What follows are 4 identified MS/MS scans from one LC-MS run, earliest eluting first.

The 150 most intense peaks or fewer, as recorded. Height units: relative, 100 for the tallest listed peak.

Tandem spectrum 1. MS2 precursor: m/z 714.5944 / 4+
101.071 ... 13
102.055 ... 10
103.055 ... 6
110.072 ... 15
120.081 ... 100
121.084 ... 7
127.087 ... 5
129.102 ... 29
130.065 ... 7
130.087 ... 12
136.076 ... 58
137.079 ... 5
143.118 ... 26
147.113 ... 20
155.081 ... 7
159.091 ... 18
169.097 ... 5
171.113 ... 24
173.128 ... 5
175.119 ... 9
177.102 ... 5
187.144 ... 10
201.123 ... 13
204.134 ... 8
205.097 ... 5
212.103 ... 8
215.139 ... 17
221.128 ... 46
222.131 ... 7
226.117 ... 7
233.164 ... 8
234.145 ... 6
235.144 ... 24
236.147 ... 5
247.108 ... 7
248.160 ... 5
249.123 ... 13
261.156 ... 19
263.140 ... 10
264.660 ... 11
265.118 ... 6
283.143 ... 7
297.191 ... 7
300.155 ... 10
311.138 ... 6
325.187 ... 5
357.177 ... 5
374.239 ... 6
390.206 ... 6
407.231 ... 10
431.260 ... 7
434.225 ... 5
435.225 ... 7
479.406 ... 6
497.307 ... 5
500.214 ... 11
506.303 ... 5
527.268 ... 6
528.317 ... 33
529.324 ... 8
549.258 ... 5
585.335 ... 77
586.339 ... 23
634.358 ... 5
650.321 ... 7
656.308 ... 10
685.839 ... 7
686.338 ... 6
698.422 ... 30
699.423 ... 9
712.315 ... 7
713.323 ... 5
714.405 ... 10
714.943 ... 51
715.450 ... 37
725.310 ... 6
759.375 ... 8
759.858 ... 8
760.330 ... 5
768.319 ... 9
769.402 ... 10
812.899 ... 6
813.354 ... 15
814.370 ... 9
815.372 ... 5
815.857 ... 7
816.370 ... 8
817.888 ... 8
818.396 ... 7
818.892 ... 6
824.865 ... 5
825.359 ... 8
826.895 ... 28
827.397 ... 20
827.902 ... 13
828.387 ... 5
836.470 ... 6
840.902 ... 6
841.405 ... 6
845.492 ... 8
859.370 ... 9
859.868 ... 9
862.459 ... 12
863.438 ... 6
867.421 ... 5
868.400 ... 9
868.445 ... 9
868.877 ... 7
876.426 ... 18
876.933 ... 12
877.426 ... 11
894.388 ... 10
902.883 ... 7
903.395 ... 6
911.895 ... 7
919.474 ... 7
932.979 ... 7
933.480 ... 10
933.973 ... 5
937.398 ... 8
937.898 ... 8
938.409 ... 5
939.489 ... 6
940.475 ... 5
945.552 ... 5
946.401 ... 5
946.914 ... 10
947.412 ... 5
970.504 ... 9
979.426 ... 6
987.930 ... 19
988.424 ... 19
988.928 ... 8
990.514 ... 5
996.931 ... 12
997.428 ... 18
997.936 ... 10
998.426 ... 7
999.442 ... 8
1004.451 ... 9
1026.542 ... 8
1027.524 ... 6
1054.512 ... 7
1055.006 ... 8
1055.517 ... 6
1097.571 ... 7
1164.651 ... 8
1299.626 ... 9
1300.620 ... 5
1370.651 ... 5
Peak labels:
147.113	y1+
204.134	y2+
261.156	y3+
374.239	y4+
431.260	y5+
528.317	y6+
264.660	y6++
585.335	y7+
698.422	y8+
845.492	y9+
650.321	y20+++
249.123	b2+
760.330	b7+
768.319	b14++
824.865	b15++
911.895	b17++
129.102	y1-H2O+
130.087	y1-NH3+
815.857	b15-H2O++
859.370	b16-H2O++
902.883	b17-H2O++
946.401	b18-H2O++
996.931	b19-H2O++
221.128	a2+
212.103	internal GPG
325.187	internal LGPG
102.055	immonium E
110.072	immonium H
120.081	immonium F
121.084	immonium F iso1
222.131	a2+ iso1
529.324	y6+ iso1
586.339	y7+ iso1
699.423	y8+ iso1
825.359	b15++ iso1
859.868	b16-H2O++ iso1
997.428	b19-H2O++ iso1
997.936	b19-H2O++ iso2
Sequence: TFSEGTHFTESHSSLSSSTFLGPGLGGK
Confidence: 99%
Mods: none

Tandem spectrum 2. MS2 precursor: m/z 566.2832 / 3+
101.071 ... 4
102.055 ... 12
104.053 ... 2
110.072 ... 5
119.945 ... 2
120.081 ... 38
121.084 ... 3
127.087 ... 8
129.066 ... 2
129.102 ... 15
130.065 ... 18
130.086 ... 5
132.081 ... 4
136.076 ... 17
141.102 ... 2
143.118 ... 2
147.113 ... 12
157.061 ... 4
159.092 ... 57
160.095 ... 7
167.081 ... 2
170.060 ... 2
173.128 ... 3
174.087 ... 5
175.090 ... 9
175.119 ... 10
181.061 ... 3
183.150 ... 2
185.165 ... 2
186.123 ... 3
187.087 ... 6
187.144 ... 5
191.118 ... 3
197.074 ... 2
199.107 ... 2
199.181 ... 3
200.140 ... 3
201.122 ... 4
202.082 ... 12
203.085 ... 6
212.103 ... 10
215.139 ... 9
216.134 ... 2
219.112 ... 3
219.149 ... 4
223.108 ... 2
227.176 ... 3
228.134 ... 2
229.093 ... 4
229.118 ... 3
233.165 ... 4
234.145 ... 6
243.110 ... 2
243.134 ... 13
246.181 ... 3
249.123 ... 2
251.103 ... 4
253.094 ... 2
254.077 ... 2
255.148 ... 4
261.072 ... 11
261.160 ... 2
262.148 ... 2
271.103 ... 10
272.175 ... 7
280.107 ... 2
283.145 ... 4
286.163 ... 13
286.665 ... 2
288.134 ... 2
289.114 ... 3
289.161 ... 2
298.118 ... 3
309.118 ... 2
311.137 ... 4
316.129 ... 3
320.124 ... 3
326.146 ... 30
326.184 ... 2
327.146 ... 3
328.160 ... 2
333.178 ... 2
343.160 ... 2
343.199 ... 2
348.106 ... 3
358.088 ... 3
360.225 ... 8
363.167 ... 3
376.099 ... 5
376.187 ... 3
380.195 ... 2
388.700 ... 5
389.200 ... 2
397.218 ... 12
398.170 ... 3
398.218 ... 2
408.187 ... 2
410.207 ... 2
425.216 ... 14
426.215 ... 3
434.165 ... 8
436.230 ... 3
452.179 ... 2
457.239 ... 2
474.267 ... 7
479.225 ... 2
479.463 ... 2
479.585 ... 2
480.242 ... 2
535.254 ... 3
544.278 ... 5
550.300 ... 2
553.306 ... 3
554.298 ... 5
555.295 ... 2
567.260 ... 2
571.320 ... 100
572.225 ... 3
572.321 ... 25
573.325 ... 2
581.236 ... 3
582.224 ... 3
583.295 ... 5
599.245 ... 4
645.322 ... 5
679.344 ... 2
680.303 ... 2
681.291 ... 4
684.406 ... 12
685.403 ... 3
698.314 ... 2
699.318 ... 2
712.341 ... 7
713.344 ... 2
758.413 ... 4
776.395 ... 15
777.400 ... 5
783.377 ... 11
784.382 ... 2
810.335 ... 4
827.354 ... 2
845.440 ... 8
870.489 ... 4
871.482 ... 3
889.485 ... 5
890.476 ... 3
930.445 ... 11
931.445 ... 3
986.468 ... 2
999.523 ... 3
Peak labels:
147.113	y1+
246.181	y2+
360.225	y3+
474.267	y4+
571.320	y5+
286.163	y5++
684.406	y6+
870.489	y7+
999.523	y8+
202.082	b2+
289.114	b3+
452.179	b4+
599.245	b5+
698.314	b6+
827.354	b7+
129.102	y1-H2O+
130.086	y1-NH3+
343.199	y3-NH3+
457.239	y4-NH3+
554.298	y5-NH3+
783.377	y13-NH3++
271.103	b3-H2O+
434.165	b4-H2O+
581.236	b5-H2O+
582.224	b5-NH3+
680.303	b6-H2O+
681.291	b6-NH3+
810.335	b7-NH3+
174.087	a2+
201.122	internal VE-CO
212.103	internal PN
223.108	internal SY-CO
229.093	internal NN
229.118	internal VE
251.103	internal SY
283.145	internal YF-CO
288.134	internal EW-CO
298.118	internal EW-H2O
311.137	internal YF
316.129	internal EW
326.146	internal PNN
328.160	internal NNV
376.187	internal FVE
398.170	internal SYF
410.207	internal YFV
425.216	internal PNNV
102.055	immonium E
120.081	immonium F
136.076	immonium Y
159.092	immonium W
121.084	immonium F iso1
160.095	immonium W iso1
286.665	y5++ iso1
327.146	internal PNN iso1
572.321	y5+ iso1
573.325	y5+ iso2
685.403	y6+ iso1
Sequence: NSSYFVEWIPNNVK
Confidence: 99%
Mods: none

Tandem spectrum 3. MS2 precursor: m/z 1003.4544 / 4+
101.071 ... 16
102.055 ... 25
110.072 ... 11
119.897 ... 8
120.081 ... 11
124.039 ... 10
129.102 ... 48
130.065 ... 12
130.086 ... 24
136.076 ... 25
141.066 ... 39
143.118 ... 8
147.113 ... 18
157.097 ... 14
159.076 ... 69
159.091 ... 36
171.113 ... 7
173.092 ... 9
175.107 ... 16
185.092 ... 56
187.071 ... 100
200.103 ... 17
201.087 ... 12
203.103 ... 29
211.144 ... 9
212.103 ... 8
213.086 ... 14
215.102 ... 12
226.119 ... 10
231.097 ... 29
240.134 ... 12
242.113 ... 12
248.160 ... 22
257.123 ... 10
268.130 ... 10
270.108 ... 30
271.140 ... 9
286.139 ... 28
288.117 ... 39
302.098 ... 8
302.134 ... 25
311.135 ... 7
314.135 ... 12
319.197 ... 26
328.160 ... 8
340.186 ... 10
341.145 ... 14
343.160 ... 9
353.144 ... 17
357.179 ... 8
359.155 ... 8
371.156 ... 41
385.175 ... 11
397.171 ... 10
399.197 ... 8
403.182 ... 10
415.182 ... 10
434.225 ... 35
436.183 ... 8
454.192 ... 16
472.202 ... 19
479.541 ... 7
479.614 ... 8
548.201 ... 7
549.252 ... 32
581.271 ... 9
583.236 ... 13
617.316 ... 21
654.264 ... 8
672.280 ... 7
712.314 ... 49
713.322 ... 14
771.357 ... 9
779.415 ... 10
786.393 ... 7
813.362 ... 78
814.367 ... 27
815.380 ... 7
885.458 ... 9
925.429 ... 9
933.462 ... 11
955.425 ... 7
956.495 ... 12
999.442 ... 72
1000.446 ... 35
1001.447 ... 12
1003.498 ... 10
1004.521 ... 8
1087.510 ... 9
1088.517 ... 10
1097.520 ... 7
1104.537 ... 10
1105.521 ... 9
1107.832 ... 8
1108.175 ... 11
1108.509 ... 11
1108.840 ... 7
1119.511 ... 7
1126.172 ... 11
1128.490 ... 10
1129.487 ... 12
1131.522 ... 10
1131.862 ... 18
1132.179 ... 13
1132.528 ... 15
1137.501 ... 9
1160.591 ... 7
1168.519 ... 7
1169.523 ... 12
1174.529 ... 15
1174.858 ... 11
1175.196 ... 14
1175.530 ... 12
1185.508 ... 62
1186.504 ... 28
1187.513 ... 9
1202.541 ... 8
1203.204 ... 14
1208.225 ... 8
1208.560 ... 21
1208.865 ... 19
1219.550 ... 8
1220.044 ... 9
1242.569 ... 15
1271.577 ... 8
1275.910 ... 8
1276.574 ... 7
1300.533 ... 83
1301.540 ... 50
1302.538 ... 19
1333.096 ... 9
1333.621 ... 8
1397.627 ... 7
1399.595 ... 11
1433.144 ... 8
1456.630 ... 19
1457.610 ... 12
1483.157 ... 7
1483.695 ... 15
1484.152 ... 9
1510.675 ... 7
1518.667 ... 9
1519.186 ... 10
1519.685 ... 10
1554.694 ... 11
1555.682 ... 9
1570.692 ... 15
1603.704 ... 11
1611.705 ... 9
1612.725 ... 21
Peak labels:
147.113	y1+
248.160	y2+
319.197	y3+
434.225	y4+
549.252	y5+
712.314	y6+
813.362	y7+
999.442	y8+
1128.490	y9+
1185.508	y10+
1300.533	y11+
1399.595	y12+
1456.630	y13+
1131.522	y31+++
1174.529	y32+++
1208.225	y33+++
187.071	b2+
288.117	b3+
617.316	b18+++
129.102	y1-H2O+
130.086	y1-NH3+
270.108	b3-H2O+
371.156	b4-H2O+
472.202	b5-H2O+
672.280	b7-H2O+
771.357	b8-H2O+
159.076	a2+
143.118	internal AV-CO
157.097	internal GV
171.113	internal AV
173.092	internal AT
175.107	internal TT-CO
185.092	internal TT-H2O
201.087	internal EA
203.103	internal TT
213.086	internal ET-H2O
215.102	internal VD
231.097	internal ET
271.140	internal NGV
286.139	internal AVD
302.098	internal DGE
302.134	internal TEA
357.179	internal AVDA
359.155	internal DAAT
403.182	internal TTEA
415.182	internal EAVD
101.071	immonium Q
102.055	immonium E
120.081	immonium F
136.076	immonium Y
159.091	immonium W
713.322	y6+ iso1
814.367	y7+ iso1
1000.446	y8+ iso1
1001.447	y8+ iso2
1129.487	y9+ iso1
1131.862	y31+++ iso1
1174.858	y32+++ iso1
1175.196	y32+++ iso2
1175.530	y32+++ iso3
1186.504	y10+ iso1
1187.513	y10+ iso2
1208.560	y33+++ iso1
1301.540	y11+ iso1
1302.538	y11+ iso2
Sequence: GETTTEAVDAATAEKVFKQYANDNGVDGEWTYDDATK
Confidence: 99%
Mods: none

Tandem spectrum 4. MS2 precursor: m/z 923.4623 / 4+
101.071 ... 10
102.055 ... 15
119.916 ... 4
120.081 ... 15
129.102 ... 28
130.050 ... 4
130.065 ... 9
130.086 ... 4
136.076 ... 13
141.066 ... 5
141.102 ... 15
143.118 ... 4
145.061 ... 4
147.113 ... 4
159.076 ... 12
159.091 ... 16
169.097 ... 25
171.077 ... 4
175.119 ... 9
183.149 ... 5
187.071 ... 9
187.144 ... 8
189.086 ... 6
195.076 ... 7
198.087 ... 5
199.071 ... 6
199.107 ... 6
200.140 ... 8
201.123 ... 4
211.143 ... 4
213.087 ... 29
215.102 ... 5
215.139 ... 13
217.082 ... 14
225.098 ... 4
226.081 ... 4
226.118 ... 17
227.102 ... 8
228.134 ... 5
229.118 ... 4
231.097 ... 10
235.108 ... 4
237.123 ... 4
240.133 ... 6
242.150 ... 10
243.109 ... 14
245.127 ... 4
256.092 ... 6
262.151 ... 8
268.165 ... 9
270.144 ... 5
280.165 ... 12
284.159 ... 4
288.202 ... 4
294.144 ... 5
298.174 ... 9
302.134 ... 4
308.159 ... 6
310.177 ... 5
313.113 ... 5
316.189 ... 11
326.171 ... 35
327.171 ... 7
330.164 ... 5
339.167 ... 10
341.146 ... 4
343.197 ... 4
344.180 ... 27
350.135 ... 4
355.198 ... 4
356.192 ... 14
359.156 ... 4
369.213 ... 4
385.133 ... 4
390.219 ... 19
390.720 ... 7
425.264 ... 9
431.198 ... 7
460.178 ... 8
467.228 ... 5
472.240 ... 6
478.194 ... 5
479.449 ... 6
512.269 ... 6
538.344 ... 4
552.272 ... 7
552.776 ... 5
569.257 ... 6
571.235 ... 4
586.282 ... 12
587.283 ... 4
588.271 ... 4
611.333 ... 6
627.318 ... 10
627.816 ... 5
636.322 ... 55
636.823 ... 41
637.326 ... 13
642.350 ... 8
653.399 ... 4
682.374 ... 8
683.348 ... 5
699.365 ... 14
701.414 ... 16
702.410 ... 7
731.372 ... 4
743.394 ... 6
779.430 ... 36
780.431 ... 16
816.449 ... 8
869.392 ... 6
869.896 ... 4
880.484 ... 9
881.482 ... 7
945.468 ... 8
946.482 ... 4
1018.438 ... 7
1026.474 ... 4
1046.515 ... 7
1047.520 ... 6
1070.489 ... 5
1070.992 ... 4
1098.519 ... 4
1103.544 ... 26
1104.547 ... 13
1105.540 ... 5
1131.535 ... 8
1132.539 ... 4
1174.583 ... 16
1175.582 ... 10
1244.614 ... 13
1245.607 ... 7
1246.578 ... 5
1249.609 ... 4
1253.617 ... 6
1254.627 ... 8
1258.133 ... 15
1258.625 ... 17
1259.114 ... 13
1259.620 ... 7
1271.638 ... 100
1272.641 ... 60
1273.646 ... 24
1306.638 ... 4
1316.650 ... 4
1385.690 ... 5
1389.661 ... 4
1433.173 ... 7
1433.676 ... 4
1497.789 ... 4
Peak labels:
175.119	y1+
288.202	y2+
425.264	y3+
538.344	y4+
701.414	y5+
945.468	y7+
1046.515	y8+
1103.544	y9+
552.272	y9++
1174.583	y10+
1271.638	y11+
636.322	y11++
1497.789	y13+
1258.133	y23++
130.050	b1+
231.097	b2+
344.180	b3+
472.240	b4+
586.282	b5+
699.365	b6+
1253.617	y11-H2O+
627.318	y11-H2O++
1306.638	y24-H2O++
213.087	b2-H2O+
326.171	b3-H2O+
569.257	b5-NH3+
102.055	a1+
316.189	a3+
141.066	internal GT-H2O
141.102	internal PA-CO
159.076	internal GT
169.097	internal PA
183.149	internal LP-CO
187.071	internal AD
187.144	internal TI-CO
200.140	internal NL-CO
201.123	internal DL-CO
211.143	internal LP
215.139	internal TI
226.118	internal PAG
228.134	internal NL
229.118	internal DL
235.108	internal SF
242.150	internal IQ
243.109	internal QN
245.127	internal PF
343.197	internal TIQ
350.135	internal SFD
356.192	internal IQN
359.156	internal ADAT
478.194	internal QSFD
571.235	internal PAGTED
101.071	immonium Q
120.081	immonium F
136.076	immonium Y
327.171	b3-H2O+ iso1
552.776	y9++ iso1
587.283	b5+ iso1
627.816	y11-H2O++ iso1
636.823	y11++ iso1
637.326	y11++ iso2
1047.520	y8+ iso1
1104.547	y9+ iso1
1175.582	y10+ iso1
1254.627	y11-H2O+ iso1
1258.625	y23++ iso1
1272.641	y11+ iso1
1273.646	y11+ iso2
Sequence: (+42.01)-STIQNLQSFDPFADATKGDDLLPAGTEDYIHIR
Confidence: 90%
Mods: acetylation on the N-terminus

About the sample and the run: Biological source: Homo sapiens. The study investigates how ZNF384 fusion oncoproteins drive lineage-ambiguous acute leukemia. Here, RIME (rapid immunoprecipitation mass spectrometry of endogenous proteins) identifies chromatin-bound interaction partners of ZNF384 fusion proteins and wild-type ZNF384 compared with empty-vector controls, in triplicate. enzyme=trypsin. The peptide ions were fragmented by HCD; the mass spectrometer was Q Exactive.